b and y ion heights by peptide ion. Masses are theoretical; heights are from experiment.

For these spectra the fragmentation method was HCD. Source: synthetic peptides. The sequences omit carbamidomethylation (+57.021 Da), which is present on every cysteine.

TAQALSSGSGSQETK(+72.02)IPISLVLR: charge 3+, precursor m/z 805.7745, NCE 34
"173.092","29"(b2+) "175.119","111"(y1+) "288.203","31"(y2+) "301.151","56"(b3+) "372.188","86"(b4+)
"387.271","31"(y3+) "399.266","73"(y7++) "455.808","12"(y8++) "485.272","52"(b5+) "500.355","20"(y4+)
"572.304","21"(b6+) "587.388","118"(y5+) "700.472","41"(y6+) "797.524","1000"(y7+) "860.411","9"(b10+)
"910.608","181"(y8+) "1075.501","12"(b12+) "1110.724","80"(y9+) "1204.544","25"(b13+) "1211.772","67"(y10+)
"1305.592","29"(b14+) "1340.815","42"(y11+)

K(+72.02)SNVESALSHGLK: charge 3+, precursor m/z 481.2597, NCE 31
"147.113","413"(y1+) "227.642","117"(y4++) "260.197","65"(y2+) "271.158","265"(y5++) "288.155","279"(b2+)
"315.658","131"(b5++) "317.218","309"(y3+) "327.700","189"(y6++) "363.219","126"(y7++) "402.198","477"(b3+)
"406.735","277"(y8++) "454.277","367"(y4+) "471.256","14"(y9++) "501.267","870"(b4+) "520.790","166"(y10++)
"541.309","1000"(y5+) "577.812","145"(y11++) "591.791","154"(b11++) "621.328","208"(y12++) "630.309","153"(b5+)
"654.393","770"(y6+) "717.341","192"(b6+) "725.430","290"(y7+) "788.378","103"(b7+) "812.462","828"(y8+)
"941.505","355"(y9+) "1040.573","20"(y10+)

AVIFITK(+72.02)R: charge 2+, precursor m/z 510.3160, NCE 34
"171.113","302"(b2+) "175.119","258"(y1+) "284.197","135"(b3+) "368.721","11"(y5++) "375.235","71"(y2+)
"431.265","22"(b4+) "476.283","323"(y3+) "589.367","601"(y4+) "736.435","1000"(y5+) "849.519","484"(y6+)
"948.588","11"(y7+)

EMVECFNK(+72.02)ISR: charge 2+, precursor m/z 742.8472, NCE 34
"175.119","519"(y1+) "261.090","983"(b2+) "262.151","615"(y2+) "360.159","110"(b3+) "375.235","406"(y3+)
"575.351","316"(y4+) "689.394","677"(y5+) "836.462","1000"(y6+)

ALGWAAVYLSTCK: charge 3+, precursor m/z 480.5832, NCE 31
"147.113","1000"(y1+) "185.128","304"(b2+) "242.150","706"(b3+) "304.657","67"(y5++) "307.143","274"(y2+)
"408.191","459"(y3+) "435.723","30"(y7++) "495.223","909"(y4+) "499.266","235"(b5+) "506.760","49"(y9++)
"570.303","110"(b6+) "608.307","356"(y5+) "628.311","8"(y11++) "669.372","153"(b7+) "771.371","342"(y6+)
"832.435","57"(b8+) "870.439","206"(y7+) "941.476","146"(y8+) "1012.513","19"(y9+)

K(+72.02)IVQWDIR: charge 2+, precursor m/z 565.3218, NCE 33
"175.119","701"(y1+) "288.203","1000"(y2+) "314.207","427"(b2+) "403.230","73"(y3+) "413.276","107"(b3+)
"589.309","130"(y4+) "717.368","213"(y5+) "816.436","557"(y6+) "929.520","72"(y7+)

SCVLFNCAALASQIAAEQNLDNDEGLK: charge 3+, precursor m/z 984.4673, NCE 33
"147.113","330"(y1+) "248.070","820"(b2+) "260.197","172"(y2+) "317.218","322"(y3+) "347.138","1000"(b3+)
"446.261","280"(y4+) "460.222","476"(b4+) "561.288","212"(y5+) "607.291","182"(b5+) "675.331","535"(y6+)
"721.334","110"(b6+) "790.358","848"(y7+) "829.405","61"(y15++) "881.364","74"(b7+) "903.442","533"(y8+)
"952.402","77"(b8+) "1017.485","765"(y9+) "1023.439","405"(b9+) "1136.523","152"(b10+) "1145.543","373"(y10+)
"1207.560","159"(b11+) "1274.586","489"(y11+) "1345.623","816"(y12+) "1416.660","935"(y13+) "1529.744","175"(y14+)
"1744.835","131"(y16+) "1815.872","81"(y17+)

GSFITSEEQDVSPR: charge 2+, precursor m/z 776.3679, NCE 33
"175.119","680"(y1+) "292.129","394"(b3+) "359.204","512"(y3+) "458.272","250"(y4+) "701.358","185"(y6+)
"830.400","306"(y7+) "959.443","344"(y8+) "1046.475","489"(y9+) "1147.523","1000"(y10+) "1260.607","340"(y11+)

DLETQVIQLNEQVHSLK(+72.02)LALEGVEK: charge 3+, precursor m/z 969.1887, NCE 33
"147.113","1000"(y1+) "229.118","911"(b2+) "276.155","618"(y2+) "358.161","477"(b3+) "432.245","477"(y4+)
"561.288","214"(y5+) "587.267","176"(b5+) "674.372","229"(y6+) "686.336","382"(b6+) "698.396","189"(y12++)
"745.409","392"(y7+) "824.420","377"(b14++) "858.493","299"(y8+) "933.502","472"(y16++) "990.044","267"(y17++)
"1058.609","196"(y9+) "1110.615","358"(y19++) "1160.150","317"(y20++) "1258.725","249"(y11+) "1395.766","377"(y24++)
"1395.784","377"(y12+) "1494.853","176"(y13+)

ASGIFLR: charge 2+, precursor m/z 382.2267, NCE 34
"159.076","12"(b2+) "175.119","1000"(y1+) "216.098","88"(b3+) "288.203","18"(y2+) "329.182","19"(b4+)
"435.271","752"(y3+)

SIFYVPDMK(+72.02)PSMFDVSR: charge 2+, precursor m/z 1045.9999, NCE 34
"175.119","82"(y1+) "201.123","328"(b2+) "262.151","25"(y2+) "348.192","574"(b3+) "361.219","204"(y3+)
"476.246","33"(y4+) "511.255","97"(b4+) "569.782","8"(y9++) "623.315","29"(y5+) "741.342","29"(y12++)
"754.355","14"(y6+) "841.387","20"(y7+) "938.440","446"(y8+) "953.444","10"(b8+) "1138.556","78"(y9+)
"1269.597","271"(y10+) "1384.624","40"(y11+) "1481.676","1000"(y12+) "1580.745","61"(y13+) "1743.808","24"(y14+)
"1916.881","9"(b16+)

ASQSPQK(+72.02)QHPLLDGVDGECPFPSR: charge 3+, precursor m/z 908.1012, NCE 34
"159.076","260"(b2+) "175.119","1000"(y1+) "287.135","219"(b3+) "359.204","622"(y3+) "374.167","263"(b4+)
"603.325","864"(y5+) "949.420","196"(y8+)

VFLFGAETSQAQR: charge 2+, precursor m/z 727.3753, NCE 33
"175.119","344"(y1+) "247.144","874"(b2+) "303.178","92"(y2+) "360.228","193"(b3+) "374.215","86"(y3+)
"589.305","106"(y5+) "677.841","47"(y12++) "690.353","260"(y6+) "819.396","245"(y7+) "865.445","70"(b8+)
"890.433","309"(y8+) "947.454","1000"(y9+) "1094.522","881"(y10+) "1207.607","316"(y11+)